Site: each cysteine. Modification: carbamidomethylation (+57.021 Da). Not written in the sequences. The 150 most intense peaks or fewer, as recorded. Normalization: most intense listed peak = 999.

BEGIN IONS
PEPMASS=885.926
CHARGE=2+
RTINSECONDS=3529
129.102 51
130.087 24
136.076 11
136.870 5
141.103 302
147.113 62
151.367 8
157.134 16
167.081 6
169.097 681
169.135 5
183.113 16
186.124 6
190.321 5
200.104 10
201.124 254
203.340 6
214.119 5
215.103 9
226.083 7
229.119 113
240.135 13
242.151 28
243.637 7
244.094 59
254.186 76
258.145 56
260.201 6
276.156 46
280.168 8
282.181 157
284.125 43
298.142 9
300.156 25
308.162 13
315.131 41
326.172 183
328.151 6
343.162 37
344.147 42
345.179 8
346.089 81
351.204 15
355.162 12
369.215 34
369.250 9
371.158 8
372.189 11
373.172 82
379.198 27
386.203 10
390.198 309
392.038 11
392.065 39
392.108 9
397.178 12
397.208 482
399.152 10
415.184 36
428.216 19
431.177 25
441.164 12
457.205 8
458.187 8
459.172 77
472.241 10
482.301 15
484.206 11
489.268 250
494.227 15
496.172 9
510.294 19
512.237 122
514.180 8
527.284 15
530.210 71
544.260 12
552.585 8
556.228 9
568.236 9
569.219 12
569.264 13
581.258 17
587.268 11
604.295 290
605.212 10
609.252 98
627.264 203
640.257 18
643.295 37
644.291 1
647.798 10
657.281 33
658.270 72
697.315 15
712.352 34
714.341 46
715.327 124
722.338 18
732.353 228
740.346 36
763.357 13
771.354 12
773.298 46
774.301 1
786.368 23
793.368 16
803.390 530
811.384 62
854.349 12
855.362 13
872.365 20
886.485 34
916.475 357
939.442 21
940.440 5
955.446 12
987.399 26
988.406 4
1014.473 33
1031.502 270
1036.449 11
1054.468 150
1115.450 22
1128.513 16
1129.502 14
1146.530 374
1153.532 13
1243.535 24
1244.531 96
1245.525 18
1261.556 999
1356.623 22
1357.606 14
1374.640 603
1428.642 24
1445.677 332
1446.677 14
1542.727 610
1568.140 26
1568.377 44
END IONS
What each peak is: 147.113 is y(1)+ +K, 276.156 is y(2)+ +E, 390.198 is y(3)+ +N, 489.268 is y(4)+ +V, 604.295 is y(5)+ +D, 732.353 is y(6)+ +Q, 803.390 is y(7)+ +A, 916.475 is y(8)+ +L, 1031.502 is y(9)+ +D, 1146.530 is y(10)+ +D, 1261.556 is y(11)+ +D, 1374.640 is y(12)+ +I, 1445.677 is y(13)+ +A, 1542.727 is y(14)+ +P, 229.119 is b(2)+ +DL, 326.172 is b(3)+ +P, 397.208 is b(4)+ +A, 510.294 is b(5)+ +I, 740.346 is b(7)+ +DD, 129.102 is y(1)-H2O+, 130.087 is y(1)-NH3+, 258.145 is y(2)-H2O+, 372.189 is y(3)-H2O+, 373.172 is y(3)-NH3+, 472.241 is y(4)-NH3+, 587.268 is y(5)-NH3+, 714.341 is y(6)-H2O+, 715.327 is y(6)-NH3+, 786.368 is y(7)-NH3+, 1014.473 is y(9)-NH3+, 1128.513 is y(10)-H2O+, 1129.502 is y(10)-NH3+, 1243.535 is y(11)-H2O+, 1244.531 is y(11)-NH3+, 1356.623 is y(12)-H2O+, 1357.606 is y(12)-NH3+, 1428.642 is y(13)-NH3+, 763.357 is y(14)-NH3++, 308.162 is b(3)-H2O+, 379.198 is b(4)-H2O+, 722.338 is b(7)-H2O+, 201.124 is a(2)+, 369.215 is a(4)+, 482.301 is a(5)+, 712.352 is a(7)+, 141.103 is int(PA-CO), 169.097 is int(PA), 186.124 is int(VN-CO), 200.104 is int(AQ), 214.119 is int(VN), 215.103 is int(DV), 244.094 is int(QD), 282.181 is int(LPA), 300.156 is int(AID), 315.131 is int(AQD), 343.162 is int(QDV), 344.147 is int(IDD), 346.089 is int(DDD), 415.184 is int(AIDD), 428.216 is int(DLAQ), 457.205 is int(QDVN), 458.187 is int(DVNE), 459.172 is int(IDDD), 512.237 is int(PAIDD), 627.264 is int(PAIDDD), 1245.525 is y(11)-NH3+ isotope, 1446.677 is y(13)+ isotope
Putative peptide: DLPAIDDDLAQDVNEK (99%)
Modified residues: none | Source protein: Trigger factor (tig, A0AAE6M8H5) | Location: 260-275 | Neutral mass: 1769.837 Da | Stretches of unproven order: D1-L2

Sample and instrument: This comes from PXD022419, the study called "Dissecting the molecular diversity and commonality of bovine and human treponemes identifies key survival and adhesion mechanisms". Sample conditions: organism: Treponema phagedenis; material: cell pellet. The enzyme used for digestion was trypsin. Instrument: Q Exactive.